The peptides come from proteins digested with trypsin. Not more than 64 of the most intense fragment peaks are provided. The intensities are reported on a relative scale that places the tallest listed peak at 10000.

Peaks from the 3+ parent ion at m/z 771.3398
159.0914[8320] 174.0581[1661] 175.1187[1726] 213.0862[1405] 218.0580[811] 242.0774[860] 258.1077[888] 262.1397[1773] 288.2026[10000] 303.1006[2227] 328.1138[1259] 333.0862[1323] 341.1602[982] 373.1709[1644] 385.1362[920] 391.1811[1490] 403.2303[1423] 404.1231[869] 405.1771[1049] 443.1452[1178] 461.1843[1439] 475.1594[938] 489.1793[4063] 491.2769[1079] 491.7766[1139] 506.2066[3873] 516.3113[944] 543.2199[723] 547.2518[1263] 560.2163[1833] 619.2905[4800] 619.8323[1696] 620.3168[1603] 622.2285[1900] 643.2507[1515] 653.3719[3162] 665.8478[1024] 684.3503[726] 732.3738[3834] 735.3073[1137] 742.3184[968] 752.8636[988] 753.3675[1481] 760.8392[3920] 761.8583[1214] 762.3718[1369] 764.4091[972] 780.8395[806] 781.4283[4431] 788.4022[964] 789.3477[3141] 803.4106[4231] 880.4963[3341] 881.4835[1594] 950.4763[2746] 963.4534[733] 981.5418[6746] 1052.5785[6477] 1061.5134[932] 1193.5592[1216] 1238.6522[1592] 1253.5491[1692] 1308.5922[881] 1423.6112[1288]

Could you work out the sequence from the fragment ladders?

Given a precursor m/z of 771.3398 and a charge of 3+, the neutral mass equals 2310.998 Da.

Beginning at water plus a proton (19.018), read the y ions from the C-terminus:
y2 262.1397: +243.1219 = possibly D + K, or R + S
y3 391.1811: +129.0414 = E
y4 506.2066: +115.0255 = D
y5 619.2905: +113.0839 = L/I
y6 732.3738: +113.0833 = L/I
y7 803.4106: +71.0368 = A
y8 950.4763: +147.0657 = F
y10 1193.5592: +243.0829 = possibly D + Q, or E + N, or G + W
y11 1308.5922: +115.0330 = D
y12 1423.6112: +115.0190 = possibly D
Subtracting the last y ion from MH+: 888.39 = residues left unassigned

Starting from a proton (1.007), the b series reads from the N-terminus:
b2 218.0580: +217.0507 = possibly C(+57.02) + G
b3 333.0862: +115.0282 = D
b4 404.1231: +71.0369 = A
b5 475.1594: +71.0363 = A
b6 622.2285: +147.0691 = F
b7 735.3073: +113.0788 = L/I

b 735.3073 plus y 1423.6112 differs from the neutral mass plus two protons by 154.09 = possibly G + P

So far the sequence reads [gap 217.0507]DAAFL[gap 154.09][gap 115.0190]D[gap 243.0829]FALLDE[gap 243.1219], with masses in place of the unread parts. L is written for L/I.

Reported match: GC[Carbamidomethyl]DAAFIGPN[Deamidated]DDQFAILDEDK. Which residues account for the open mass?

GC[Carbamidomethyl] weighs 217.052, for the gap of 217.0507.
GP weighs 154.074, for the gap of 154.09.
N[Deamidated] weighs 115.027, for the gap of 115.0190.
DQ weighs 243.086, for the gap of 243.0829.
DK weighs 243.122, for the gap of 243.1219.
Calculated mass 2310.995 Da; observed 2310.998 Da.

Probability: 0.98
Identified fragments: 262.1397 = y2 | 391.1811 = y3 | 506.2066 = y4 | 619.2905 = y5 | 732.3738 = y6 | 803.4106 = y7 | 950.4763 = y8 | 1193.5592 = y10 | 1308.5922 = y11 | 1423.6112 = y12 | 760.8392 = y13²⁺ | 789.3477 = y14²⁺ | 218.0580 = b2 | 333.0862 = b3 | 404.1231 = b4 | 475.1594 = b5 | 622.2285 = b6 | 735.3073 = b7 | 373.1709 = y3-H2O | 489.1793 = y4-NH3 | 1061.5134 = y9-NH3 | 780.8395 = y14-NH3²⁺ | 258.1077 = internal-DAA | 328.1138 = internal-PN[Deamidated]D | 385.1362 = internal-GPN[Deamidated]D | 403.2303 = internal-AAFI | 405.1771 = internal-DAAF